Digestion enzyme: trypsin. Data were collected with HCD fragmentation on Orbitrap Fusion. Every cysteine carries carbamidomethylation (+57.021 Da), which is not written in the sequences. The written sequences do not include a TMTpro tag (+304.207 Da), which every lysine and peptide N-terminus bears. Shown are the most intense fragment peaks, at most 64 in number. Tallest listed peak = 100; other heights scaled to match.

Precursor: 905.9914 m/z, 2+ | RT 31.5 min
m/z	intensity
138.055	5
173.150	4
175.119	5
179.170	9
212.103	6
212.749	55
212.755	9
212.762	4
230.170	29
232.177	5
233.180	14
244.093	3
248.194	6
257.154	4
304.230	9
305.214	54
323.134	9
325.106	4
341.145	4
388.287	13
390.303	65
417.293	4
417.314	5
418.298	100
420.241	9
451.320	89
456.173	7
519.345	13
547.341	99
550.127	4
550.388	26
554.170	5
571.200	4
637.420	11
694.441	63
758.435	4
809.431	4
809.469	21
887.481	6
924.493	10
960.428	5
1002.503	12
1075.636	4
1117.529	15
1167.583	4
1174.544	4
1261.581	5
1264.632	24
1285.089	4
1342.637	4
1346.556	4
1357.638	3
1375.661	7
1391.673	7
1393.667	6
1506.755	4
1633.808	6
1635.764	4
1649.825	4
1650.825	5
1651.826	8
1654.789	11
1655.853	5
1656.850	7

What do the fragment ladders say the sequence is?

The precursor has m/z 905.9914 and charge 2+, which gives a neutral mass of 1809.968 Da.

y ladder, read from the C-terminal end, beginning with water plus a proton (19.018):
y1 451.320: +432.302 = K(+304.21)
y2 550.388: +99.068 = V
y3 637.420: +87.032 = S
y4 694.441: +57.021 = G
y5 809.469: +115.028 = D
y6 924.493: +115.024 = D
y8 1167.583: +243.090 = maybe D + Q, or E + N, or G + W; order not shown
y9 1264.632: +97.049 = P
y10 1393.667: +129.035 = E
Intact peptide (MH+) less the final y ion: 417.31 = L/I with the terminal +304.21

b series, read from the N-terminus, starting from a proton (1.007):
b1 418.298: +417.291 = L/I with the terminal +304.21
b2 547.341: +129.043 = E
b4 758.435: +211.094 = maybe N + P; order not shown
b5 887.481: +129.046 = E
b6 1002.503: +115.022 = D
b7 1117.529: +115.026 = D
b8 1174.544: +57.015 = G
b9 1261.581: +87.037 = S
End of the b ladder to MH+ - H2O: 531.38 = maybe K(+304.21) + V; order not shown

Across the two ladders, b 758.435 to the complement of y 1167.583: 114.04 = N

The match is the peptide IEPNEDDGSVK. Its calculated mass is 1809.961 Da. The mass differences alone cannot distinguish L from I.

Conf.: 0.99
Fragment ions:
mz,ion
418.298,b1+
547.341,b2+
451.320,y1+
390.303,a1+
694.441,y4+
305.214,tag ion
550.388,y2+
1264.632,y9+
809.469,y5+
1117.529,b7+
519.345,a2+
1002.503,b6+
637.420,y3+
924.493,y6+
323.134,EPN-H2O internal
456.173,PNED internal
1375.661,y10-H2O+
1393.667,y10+
212.103,PN internal
887.481,b5+
1261.581,b9+
1167.583,y8+
758.435,b4+
341.145,EPN internal
571.200,PNEDD internal
1342.637,b10-H2O+
1174.544,b8+
244.093,NE internal